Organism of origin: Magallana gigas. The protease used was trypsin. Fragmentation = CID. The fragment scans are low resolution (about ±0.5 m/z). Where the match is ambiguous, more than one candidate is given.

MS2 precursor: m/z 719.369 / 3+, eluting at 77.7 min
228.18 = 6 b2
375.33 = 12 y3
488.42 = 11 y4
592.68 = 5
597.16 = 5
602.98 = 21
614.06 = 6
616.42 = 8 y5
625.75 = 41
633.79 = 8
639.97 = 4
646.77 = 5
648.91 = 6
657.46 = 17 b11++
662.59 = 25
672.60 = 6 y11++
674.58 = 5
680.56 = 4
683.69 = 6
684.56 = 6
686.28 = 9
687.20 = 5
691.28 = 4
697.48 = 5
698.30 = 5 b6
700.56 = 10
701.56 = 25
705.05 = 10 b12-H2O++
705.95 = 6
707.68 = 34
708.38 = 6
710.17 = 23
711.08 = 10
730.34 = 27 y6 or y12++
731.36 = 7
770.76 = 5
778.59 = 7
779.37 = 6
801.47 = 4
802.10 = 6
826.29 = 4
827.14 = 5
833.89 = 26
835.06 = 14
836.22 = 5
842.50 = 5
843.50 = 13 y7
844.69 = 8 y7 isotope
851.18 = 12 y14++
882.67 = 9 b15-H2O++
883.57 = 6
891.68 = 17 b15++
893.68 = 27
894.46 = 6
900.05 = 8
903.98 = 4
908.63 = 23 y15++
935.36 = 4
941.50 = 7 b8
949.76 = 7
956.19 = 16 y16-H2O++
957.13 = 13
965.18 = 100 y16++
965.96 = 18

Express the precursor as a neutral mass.
2155.085 Da, i.e. (m/z − 1.00728) × 3.

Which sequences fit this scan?
VQLDNQDKQDEINQLSLR (0.99)

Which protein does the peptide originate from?
WH1 domain-containing protein (A0A8W8HX40), residues 340 to 357 (other genes whose proteins hold it: 3).